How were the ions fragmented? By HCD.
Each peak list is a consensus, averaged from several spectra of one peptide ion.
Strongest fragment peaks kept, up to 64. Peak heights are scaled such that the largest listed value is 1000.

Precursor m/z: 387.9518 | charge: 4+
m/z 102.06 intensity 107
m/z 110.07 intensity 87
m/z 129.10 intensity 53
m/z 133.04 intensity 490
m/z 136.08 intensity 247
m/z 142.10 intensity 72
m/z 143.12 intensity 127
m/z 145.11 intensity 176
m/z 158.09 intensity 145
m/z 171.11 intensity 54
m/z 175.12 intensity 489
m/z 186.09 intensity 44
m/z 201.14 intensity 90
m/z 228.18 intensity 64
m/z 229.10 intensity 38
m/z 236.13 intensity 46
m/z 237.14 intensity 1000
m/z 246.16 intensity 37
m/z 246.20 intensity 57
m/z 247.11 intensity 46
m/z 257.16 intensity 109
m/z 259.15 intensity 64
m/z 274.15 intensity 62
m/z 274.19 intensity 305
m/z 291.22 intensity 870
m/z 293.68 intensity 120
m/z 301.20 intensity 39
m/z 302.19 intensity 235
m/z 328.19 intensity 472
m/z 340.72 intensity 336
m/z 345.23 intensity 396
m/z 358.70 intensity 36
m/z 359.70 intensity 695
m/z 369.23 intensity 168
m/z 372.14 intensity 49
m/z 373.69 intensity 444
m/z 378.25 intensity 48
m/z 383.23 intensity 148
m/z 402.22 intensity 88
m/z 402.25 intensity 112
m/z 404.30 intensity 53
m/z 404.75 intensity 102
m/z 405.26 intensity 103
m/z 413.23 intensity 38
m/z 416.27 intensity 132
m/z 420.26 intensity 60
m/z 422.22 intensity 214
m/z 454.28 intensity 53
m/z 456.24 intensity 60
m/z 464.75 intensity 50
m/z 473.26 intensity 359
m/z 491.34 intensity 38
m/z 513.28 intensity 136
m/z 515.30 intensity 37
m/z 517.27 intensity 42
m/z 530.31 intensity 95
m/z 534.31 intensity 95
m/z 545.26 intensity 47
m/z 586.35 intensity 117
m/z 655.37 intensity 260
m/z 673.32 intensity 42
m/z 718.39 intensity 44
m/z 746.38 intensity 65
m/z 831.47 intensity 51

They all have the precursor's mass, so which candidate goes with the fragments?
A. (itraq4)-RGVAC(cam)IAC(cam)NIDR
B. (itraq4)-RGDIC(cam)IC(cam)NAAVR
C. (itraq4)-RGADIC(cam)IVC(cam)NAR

Candidate B, (itraq4)-RGDIC(cam)IC(cam)NAAVR. Matched ions (b and y): 3 for A, 12 for B and 4 for C.

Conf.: 99%
Marked peaks:
175.12  y1
274.19  y2
345.23  y3
416.27  y4
530.31  y5
402.22  y7++
473.26  b3
237.14  b3++
586.35  b4
293.68  b4++
746.38  b5
373.69  b5++
158.09  y1-NH3
257.16  y2-NH3
513.28  y5-NH3
673.32  y6-NH3
456.24  b3-NH3
718.39  a5
143.12  int AV-CO
171.11  int AV
186.09  int NA
133.04  imm. C(cam)
145.11  cleaved tag